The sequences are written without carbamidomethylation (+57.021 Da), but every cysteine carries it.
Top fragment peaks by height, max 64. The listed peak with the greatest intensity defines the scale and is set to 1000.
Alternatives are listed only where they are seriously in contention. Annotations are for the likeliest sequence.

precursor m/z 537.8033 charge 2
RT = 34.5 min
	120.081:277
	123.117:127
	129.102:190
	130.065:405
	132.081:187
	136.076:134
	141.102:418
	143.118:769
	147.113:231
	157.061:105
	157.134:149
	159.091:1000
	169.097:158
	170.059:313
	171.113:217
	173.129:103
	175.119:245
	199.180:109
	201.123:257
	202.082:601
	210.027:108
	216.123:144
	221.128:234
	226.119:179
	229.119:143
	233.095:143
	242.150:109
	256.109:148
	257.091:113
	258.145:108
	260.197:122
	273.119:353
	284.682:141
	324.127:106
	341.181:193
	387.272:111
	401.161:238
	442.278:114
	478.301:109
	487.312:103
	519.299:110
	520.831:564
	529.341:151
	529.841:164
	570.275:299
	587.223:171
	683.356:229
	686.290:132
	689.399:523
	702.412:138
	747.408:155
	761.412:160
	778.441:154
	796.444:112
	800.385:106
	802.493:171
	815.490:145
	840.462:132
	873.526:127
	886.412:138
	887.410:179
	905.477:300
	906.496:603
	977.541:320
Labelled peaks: b2 = 202.082; y6 = 689.399; b3 = 273.119; y1 = 147.113; y1-H2O = 129.102; y7 = 802.493; y8 = 873.526; y2 = 260.197; y4 = 519.299
Ranking:
  SNAIGLMQLK, 99%
Formula: C46H83N13O14S; Share of listed intensity explained: 17%; Backbone bonds with an ion: 6 of 9; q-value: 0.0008; Protein match: Endo-type membrane-bound lytic murein transglycosylase A (emtA, Q8XDJ7); Protein's organism: Escherichia coli

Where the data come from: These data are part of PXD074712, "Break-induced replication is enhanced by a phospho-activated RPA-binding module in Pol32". Species in the dataset: Escherichia coli and Saccharomyces cerevisiae. The study asks whether the Pol32 subunit of DNA polymerase delta contains a phosphorylation-regulated RPA-binding module that promotes break-induced replication. Recombinant Trx-Pol32 RBM fusion protein, expressed in E. coli, was phosphorylated in vitro by different TAP-tagged yeast kinases. Phosphorylation sites were then mapped by mass spectrometry. Recorded for this sample: material: recombinant Trx-Pol32 RBM (aa 248-264) fusion protein expressed in E. coli; treatment: in vitro kinase reaction with TAP-tagged Cdc7. The protease here was trypsin. Instrument: Orbitrap Exploris 480, HCD.